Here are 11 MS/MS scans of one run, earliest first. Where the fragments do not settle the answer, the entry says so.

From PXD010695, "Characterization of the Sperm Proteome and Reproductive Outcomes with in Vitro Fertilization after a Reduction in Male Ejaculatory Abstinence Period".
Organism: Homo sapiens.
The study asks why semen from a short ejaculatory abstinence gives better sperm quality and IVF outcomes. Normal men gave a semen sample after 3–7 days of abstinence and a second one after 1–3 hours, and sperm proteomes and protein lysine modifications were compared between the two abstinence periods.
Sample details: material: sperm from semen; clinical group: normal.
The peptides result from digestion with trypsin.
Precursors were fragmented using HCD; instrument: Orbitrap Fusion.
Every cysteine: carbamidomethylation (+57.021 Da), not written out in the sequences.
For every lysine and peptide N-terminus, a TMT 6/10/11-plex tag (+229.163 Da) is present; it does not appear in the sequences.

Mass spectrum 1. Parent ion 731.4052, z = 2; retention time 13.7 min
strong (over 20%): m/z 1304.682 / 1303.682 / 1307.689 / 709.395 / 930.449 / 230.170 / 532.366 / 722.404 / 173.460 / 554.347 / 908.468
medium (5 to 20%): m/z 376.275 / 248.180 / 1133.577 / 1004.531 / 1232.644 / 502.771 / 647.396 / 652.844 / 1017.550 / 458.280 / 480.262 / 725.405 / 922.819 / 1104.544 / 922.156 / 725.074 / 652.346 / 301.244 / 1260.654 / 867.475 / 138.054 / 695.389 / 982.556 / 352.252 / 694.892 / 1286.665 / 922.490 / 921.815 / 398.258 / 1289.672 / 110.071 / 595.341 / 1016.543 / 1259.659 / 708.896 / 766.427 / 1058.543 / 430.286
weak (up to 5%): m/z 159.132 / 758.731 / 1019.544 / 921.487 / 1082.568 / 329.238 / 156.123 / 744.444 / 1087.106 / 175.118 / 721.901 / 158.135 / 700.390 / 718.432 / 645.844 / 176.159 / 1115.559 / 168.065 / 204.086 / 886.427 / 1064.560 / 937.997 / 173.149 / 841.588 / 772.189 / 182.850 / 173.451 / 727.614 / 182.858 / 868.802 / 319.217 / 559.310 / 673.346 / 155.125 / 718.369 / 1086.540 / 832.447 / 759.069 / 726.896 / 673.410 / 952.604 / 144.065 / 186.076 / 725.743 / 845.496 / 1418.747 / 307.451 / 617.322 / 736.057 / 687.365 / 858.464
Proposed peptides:
  VEHTPDGVK with a sodium ion in place of a proton (+21.982 Da); the site is not settled: fairly high
Ion assignments:
930.449,b6
230.170,whole tag
532.366,y3
722.404,parent-18^2
376.275,y1
1133.577,y8
647.396,y4
480.262,b2
301.244,a1
982.556,y7
110.071,H immonium
1058.543,a8
329.238,b1
744.444,y5
1115.559,y8-18
718.369,b4
1086.540,b8
845.496,y6
617.322,b3

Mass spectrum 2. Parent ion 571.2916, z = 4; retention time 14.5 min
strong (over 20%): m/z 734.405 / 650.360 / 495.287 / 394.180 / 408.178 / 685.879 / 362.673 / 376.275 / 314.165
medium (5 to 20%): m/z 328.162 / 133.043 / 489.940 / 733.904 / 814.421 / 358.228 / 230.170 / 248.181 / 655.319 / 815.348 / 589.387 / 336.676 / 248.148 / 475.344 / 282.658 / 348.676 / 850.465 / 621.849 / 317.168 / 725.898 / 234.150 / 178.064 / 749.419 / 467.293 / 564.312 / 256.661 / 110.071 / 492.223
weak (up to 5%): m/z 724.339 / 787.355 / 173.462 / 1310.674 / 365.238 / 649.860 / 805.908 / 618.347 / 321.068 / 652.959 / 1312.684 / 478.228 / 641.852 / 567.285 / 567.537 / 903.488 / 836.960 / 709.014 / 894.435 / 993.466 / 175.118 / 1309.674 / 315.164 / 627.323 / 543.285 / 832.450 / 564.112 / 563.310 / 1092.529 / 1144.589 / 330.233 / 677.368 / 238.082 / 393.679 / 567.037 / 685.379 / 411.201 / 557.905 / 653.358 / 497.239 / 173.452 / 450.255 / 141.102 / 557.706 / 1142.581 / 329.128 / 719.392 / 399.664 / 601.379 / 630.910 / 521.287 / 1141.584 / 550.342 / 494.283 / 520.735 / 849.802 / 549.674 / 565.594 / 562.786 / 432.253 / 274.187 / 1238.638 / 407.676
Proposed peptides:
  QHCCPAGYTCNVKAR selected as M+2: fairly high
Ion assignments:
495.287,b2
408.178,b4^2
328.162,b3^2
133.043,C(cam) immonium
358.228,b1
230.170,whole tag
655.319,b3
815.348,b4
248.148,b2^2
467.293,a2
110.071,H immonium
492.223,b6^2
787.355,a4
175.118,y1
627.323,a3
330.233,a1
399.664,b4-17^2
520.735,b7^2

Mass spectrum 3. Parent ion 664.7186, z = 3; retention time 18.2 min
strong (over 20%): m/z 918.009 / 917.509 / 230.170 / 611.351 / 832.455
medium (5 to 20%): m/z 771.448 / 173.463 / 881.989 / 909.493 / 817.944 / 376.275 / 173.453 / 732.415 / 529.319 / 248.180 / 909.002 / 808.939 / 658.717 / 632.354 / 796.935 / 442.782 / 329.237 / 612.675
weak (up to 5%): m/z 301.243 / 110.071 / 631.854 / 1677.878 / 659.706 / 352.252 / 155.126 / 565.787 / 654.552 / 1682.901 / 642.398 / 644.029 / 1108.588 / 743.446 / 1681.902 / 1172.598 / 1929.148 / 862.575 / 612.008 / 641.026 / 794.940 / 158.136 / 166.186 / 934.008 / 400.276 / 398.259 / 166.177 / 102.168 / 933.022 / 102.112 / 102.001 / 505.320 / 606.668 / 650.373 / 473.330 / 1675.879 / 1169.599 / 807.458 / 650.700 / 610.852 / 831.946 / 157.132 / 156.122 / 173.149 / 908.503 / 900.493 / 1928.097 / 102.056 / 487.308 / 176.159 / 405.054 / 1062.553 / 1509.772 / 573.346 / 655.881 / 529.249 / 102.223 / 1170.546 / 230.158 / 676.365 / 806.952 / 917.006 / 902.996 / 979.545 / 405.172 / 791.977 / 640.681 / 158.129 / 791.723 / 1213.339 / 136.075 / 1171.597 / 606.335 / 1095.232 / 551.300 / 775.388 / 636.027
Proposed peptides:
  VAEIEHAEKEK and a sodium ion in place of a proton (+21.982 Da), position not fixed by the fragments: fairly high
Ion assignments:
230.170,whole tag
611.351,y6^2
832.455,y10^2
771.448,b5
376.275,y1
732.415,y8^2
529.319,b3
808.939,b10^2
658.717,parent-18^3
796.935,y9^2
329.237,b1
301.243,a1
110.071,H immonium
565.787,b8^2
642.398,b4
743.446,a5
862.575,y3
400.276,b2
505.320,y2
908.503,b6
102.056,E immonium
487.308,y2-18
979.545,b7

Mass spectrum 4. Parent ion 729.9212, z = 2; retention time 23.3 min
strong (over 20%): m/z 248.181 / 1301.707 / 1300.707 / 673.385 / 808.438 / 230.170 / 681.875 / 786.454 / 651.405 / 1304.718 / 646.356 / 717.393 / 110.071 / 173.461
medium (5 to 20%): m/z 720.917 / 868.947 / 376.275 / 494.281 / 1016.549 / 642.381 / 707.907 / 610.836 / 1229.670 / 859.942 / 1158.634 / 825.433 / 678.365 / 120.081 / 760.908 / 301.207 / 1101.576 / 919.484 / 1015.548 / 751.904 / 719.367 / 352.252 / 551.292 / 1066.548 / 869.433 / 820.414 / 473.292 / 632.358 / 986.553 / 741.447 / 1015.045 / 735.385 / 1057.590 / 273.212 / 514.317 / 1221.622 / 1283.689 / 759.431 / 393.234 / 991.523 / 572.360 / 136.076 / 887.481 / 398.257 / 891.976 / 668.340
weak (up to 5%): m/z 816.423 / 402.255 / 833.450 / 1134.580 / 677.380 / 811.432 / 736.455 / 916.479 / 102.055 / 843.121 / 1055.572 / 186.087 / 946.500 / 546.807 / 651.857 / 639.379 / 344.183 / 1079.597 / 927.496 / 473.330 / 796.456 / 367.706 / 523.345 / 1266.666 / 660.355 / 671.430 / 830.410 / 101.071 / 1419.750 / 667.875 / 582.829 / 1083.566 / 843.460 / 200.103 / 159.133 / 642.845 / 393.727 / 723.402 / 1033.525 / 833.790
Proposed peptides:
  ATAVVDGAFK plus a sodium ion in place of a proton (+21.982 Da), site not determined: fairly high
Ion assignments:
808.438,b6
230.170,whole tag
651.405,y4
720.917,parent-18^2
376.275,y1
1158.634,y9
120.081,F immonium
301.207,b1
473.292,b3
986.553,y7
1057.590,y8
273.212,a1
572.360,b4
887.481,y6
402.255,b2
1055.572,a9
523.345,y2
671.430,b5
1083.566,b9

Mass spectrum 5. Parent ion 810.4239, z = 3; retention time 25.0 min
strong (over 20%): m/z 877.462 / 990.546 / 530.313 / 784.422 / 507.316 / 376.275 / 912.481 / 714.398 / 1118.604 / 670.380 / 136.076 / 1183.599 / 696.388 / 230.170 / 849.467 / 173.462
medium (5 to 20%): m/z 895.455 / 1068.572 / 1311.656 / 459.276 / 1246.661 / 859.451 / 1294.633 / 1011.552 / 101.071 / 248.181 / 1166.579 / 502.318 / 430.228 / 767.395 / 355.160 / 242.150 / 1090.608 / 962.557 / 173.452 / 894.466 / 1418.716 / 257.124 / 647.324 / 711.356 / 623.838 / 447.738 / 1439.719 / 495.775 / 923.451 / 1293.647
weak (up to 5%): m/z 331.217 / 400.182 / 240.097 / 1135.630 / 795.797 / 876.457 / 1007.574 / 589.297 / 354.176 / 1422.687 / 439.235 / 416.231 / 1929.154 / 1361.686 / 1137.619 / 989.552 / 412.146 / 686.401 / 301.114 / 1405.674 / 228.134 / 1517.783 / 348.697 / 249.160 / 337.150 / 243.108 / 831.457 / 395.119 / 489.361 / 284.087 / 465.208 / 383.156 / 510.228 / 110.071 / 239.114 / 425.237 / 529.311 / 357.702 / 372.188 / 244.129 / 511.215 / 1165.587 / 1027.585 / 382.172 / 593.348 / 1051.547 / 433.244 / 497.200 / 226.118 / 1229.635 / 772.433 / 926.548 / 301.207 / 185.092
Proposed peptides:
  TQAPSYLQQN(deam)GVQNYMK: high
Ion assignments:
877.462,b6
990.546,b7
530.313,b3
784.422,y4
507.316,y2
376.275,y1
912.481,y5
714.398,b5
1118.604,b8
670.380,y3
136.076,Y immonium
1183.599,y8
696.388,b5-18
230.170,whole tag
849.467,a6
895.455,y5-17
1068.572,y7
1311.656,y9
459.276,b2
1246.661,b9
859.451,b6-18
1294.633,y9-17
1011.552,y6
101.071,Q immonium
1166.579,y8-17
502.318,a3
767.395,y4-17
242.150,int LQ
1090.608,a8
962.557,a7
1418.716,b11
257.124,int QQ
1439.719,y10
331.217,b1
400.182,int QN(deam)GV
589.297,int PSYLQ
1422.687,y10-17
1361.686,b10
686.401,a5
301.114,int QN(deam)G
228.134,int VQ
1517.783,b12
243.108,int QN
1051.547,y7-17
1229.635,b9-17
185.092,int PS

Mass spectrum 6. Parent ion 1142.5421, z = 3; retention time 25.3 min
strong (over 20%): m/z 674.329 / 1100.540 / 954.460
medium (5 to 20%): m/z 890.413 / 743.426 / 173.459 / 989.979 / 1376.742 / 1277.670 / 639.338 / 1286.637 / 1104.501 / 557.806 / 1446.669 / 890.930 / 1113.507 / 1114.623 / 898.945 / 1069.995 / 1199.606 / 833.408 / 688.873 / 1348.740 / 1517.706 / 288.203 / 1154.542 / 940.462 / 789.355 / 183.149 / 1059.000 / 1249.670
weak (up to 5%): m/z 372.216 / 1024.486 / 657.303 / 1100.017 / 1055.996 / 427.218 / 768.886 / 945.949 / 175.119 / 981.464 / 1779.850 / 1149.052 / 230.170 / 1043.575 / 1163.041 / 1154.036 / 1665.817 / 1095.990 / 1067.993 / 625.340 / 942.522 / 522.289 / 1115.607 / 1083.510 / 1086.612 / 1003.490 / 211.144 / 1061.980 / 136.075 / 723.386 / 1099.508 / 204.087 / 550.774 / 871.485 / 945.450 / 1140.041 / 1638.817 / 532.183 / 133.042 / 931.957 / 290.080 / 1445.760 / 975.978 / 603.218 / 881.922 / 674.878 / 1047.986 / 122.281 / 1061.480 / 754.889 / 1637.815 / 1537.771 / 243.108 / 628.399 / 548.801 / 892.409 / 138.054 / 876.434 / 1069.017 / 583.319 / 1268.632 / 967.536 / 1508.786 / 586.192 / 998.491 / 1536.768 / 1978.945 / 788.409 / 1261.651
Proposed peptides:
  RLEDQATAYVCENQACSVPITDPCELR selected as M+1: high
Ion assignments:
674.329,y5
1100.540,y9
954.460,b14^2
890.413,y7
743.426,b4
989.979,b15^2
1376.742,b10
1277.670,b9
639.338,b9^2
1286.637,y11
1104.501,b17-18^2
557.806,b8^2
1446.669,y12
1113.507,b17^2
1069.995,b16^2
1199.606,y10
833.408,b12^2
688.873,b10^2
1348.740,a10
1517.706,y13
288.203,y2
1154.542,b18-18^2+i
789.355,y6
183.149,int PI-28
1249.670,a9
372.216,b4^2
657.303,y5-17
427.218,int PITD
768.886,b11^2
945.949,b14-17^2
175.119,y1
981.464,b15-17^2
1779.850,b13
230.170,whole tag
1043.575,b7
1163.041,b18^2
1154.036,b18-18^2
1665.817,b12
942.522,b6
522.289,b7^2
1083.510,y9-17
1003.490,y8
211.144,int PI
1061.980,b16-17^2+i
136.075,Y immonium
550.774,y9^2
871.485,b5
945.450,b14-18^2
1638.817,a12+i
532.183,int CENQ
133.042,C(cam) immonium
290.080,int CE
881.922,b13-17^2
1061.480,b16-17^2
1637.815,a12
1537.771,b11+i
243.108,int NQ
628.399,b3
548.801,b8-18^2
1268.632,y11-18
1536.768,b11
1978.945,b15

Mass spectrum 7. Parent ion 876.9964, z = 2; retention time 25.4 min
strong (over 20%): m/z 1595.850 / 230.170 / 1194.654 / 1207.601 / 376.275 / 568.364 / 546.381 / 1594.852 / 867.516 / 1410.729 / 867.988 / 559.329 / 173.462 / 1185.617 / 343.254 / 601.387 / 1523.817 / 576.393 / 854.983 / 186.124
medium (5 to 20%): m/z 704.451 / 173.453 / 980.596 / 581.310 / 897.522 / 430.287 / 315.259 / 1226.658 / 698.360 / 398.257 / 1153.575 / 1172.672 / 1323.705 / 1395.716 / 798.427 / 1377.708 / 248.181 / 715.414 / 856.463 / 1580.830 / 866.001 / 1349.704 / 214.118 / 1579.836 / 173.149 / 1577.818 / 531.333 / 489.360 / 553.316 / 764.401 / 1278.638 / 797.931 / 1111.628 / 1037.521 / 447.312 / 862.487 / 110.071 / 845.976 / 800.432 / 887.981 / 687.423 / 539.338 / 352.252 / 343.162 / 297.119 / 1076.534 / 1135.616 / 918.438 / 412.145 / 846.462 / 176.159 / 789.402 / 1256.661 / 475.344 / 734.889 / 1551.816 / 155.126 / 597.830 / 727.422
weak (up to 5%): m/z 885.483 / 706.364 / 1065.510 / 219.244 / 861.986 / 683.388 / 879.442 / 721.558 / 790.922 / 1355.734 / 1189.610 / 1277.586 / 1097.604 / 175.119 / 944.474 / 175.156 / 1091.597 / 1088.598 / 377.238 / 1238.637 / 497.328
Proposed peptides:
  LSEPAELTDAVK, carrying a sodium ion in place of a proton (+21.982 Da) at an undetermined site: fairly high
Ion assignments:
230.170,whole tag
1194.654,y9
1207.601,b9
376.275,y1
546.381,y3
1410.729,y11
867.988,parent-18^2
559.329,b3
343.254,b1
897.522,y6
430.287,b2
315.259,a1
1323.705,y10
1377.708,b11
856.463,b6
1349.704,a11
531.333,a3
1278.638,b10
475.344,y2
597.830,y9^2
727.422,b5
683.388,y4
1097.604,y8

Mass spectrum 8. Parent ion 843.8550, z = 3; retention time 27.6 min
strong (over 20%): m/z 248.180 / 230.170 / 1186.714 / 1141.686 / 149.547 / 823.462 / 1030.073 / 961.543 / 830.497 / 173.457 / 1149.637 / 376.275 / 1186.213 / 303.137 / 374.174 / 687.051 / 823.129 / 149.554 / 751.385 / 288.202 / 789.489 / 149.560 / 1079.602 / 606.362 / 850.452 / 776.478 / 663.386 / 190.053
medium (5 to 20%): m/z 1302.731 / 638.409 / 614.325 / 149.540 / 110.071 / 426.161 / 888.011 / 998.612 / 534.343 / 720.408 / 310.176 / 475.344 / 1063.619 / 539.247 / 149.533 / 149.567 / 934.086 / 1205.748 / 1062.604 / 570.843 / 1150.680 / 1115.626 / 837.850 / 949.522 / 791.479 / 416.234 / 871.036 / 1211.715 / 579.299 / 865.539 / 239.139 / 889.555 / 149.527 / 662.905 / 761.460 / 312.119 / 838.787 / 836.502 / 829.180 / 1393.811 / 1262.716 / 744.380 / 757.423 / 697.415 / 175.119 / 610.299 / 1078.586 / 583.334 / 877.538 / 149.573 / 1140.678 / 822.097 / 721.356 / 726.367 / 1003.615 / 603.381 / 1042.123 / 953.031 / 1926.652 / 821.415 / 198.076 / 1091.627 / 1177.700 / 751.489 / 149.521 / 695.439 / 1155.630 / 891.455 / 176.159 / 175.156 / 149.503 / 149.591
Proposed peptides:
  SKDLTHAISILESAKAR selected as M+2: very low
Ion assignments:
230.170,whole tag
1186.714,y9-17
1141.686,b15^2
789.489,b3
606.362,b7^2
110.071,H immonium
570.843,b6^2
1211.715,b7
662.905,b8^2
1393.811,b9-18
697.415,b9-18^2
175.119,y1
1140.678,b6
1003.615,b5

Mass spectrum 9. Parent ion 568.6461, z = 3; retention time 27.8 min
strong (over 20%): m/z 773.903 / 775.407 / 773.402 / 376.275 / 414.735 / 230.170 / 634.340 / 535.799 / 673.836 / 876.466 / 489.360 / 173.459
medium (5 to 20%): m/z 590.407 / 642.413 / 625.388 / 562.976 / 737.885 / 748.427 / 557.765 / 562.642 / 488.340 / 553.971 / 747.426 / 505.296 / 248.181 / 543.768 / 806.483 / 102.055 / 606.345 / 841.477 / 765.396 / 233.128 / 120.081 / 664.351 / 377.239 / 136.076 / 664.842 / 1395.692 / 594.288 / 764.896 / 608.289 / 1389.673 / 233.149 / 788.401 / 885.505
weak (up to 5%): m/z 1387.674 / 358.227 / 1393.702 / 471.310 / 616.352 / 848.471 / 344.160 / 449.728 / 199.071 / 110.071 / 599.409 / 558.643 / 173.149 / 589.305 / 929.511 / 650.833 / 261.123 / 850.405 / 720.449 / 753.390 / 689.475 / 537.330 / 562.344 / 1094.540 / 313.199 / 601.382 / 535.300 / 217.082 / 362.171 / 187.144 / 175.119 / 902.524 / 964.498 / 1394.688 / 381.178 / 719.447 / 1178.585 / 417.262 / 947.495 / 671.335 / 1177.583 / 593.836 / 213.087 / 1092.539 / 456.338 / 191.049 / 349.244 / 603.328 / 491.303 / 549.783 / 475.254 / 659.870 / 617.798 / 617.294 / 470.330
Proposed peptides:
  FQELESETLK and a sodium ion in place of a proton (+21.982 Da), position not fixed by the fragments: fairly high
Ion assignments:
376.275,y1
230.170,whole tag
634.340,b3
535.799,y7^2
489.360,y2
590.407,y3
562.976,parent-17^3
562.642,parent-18^3
747.426,b4
505.296,b2
806.483,y5
102.055,E immonium
606.345,a3
120.081,F immonium
664.351,y9^2
377.239,b1
719.447,y4
349.244,a1

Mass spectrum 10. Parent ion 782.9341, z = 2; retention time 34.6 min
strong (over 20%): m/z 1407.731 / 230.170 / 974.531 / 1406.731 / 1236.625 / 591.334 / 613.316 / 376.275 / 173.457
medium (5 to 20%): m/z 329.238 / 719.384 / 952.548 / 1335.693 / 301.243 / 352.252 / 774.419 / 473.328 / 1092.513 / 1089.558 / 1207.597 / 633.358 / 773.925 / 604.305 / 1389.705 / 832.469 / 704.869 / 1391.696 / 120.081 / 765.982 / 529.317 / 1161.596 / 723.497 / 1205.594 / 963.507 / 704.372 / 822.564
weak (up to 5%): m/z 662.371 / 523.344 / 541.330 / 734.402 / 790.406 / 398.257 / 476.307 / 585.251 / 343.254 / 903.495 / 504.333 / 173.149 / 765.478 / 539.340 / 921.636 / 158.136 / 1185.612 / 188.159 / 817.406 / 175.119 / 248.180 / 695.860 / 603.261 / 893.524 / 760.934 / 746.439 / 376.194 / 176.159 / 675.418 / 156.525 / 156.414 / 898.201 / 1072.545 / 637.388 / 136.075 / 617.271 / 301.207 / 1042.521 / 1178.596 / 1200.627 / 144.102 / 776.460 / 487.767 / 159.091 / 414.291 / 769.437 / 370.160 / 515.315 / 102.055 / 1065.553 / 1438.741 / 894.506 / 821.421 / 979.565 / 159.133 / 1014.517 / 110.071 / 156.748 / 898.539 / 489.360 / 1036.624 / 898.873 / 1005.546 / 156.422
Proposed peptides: none found

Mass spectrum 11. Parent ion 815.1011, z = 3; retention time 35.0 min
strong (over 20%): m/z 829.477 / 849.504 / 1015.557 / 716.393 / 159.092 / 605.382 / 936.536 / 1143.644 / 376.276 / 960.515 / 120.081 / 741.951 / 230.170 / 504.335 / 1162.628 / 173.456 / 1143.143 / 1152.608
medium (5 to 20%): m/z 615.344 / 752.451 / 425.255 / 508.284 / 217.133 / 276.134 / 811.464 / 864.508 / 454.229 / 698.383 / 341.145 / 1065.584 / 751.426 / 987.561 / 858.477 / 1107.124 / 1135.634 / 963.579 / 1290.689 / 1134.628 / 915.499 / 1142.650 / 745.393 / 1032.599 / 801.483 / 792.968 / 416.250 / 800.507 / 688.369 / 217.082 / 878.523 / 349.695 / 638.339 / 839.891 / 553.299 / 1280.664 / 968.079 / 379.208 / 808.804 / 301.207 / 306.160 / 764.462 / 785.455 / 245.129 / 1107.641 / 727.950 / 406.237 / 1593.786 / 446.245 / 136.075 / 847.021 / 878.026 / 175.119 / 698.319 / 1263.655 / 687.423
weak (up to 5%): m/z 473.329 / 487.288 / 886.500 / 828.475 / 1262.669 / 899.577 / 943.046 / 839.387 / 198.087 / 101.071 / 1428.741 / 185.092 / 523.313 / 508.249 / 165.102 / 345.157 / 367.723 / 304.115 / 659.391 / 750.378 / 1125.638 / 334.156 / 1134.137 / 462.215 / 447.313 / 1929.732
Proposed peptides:
  AWQTLWFQSESPFTQK selected as M+1: high
Ion assignments:
829.477,b5
849.504,y5
1015.557,b6
716.393,b4
159.092,W immonium
605.382,y3
936.536,y6
376.276,y1
120.081,F immonium
230.170,whole tag
504.335,y2
1162.628,b7
1152.608,y8
615.344,b3
752.451,y4
425.255,y5^2
217.133,int PF-28
276.134,int FQ
811.464,b5-18
698.383,b4-18
1065.584,y7
987.561,a6
1135.634,a7+i
1290.689,b8
1134.628,a7
801.483,a5
416.250,y5-18^2
217.082,int SE
1280.664,y9
301.207,b1
306.160,int WF-28
245.129,int PF
1593.786,b11
487.288,b2
1262.669,y9-18
101.071,Q immonium
185.092,int SP
367.723,y4-18^2
304.115,int SES
334.156,int WF
462.215,int WFQ